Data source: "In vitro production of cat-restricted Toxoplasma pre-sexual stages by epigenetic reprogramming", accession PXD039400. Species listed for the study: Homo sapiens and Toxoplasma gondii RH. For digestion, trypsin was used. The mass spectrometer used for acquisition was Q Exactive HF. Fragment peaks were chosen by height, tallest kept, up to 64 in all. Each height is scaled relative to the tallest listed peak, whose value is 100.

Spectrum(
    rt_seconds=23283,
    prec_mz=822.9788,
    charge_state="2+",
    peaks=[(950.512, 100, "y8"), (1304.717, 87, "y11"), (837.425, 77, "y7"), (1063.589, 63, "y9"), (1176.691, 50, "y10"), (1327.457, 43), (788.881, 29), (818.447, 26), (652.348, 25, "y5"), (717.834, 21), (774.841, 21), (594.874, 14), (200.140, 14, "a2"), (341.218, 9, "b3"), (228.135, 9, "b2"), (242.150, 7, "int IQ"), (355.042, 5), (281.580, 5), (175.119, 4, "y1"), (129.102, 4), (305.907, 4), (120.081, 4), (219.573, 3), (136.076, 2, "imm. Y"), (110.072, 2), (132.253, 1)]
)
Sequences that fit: {"NIIQLIINAYNSIR": "almost certain, 99%"}
Formula: C74H125N21O21 | Precursor error: +4.3 ppm | Explained intensity: 71% | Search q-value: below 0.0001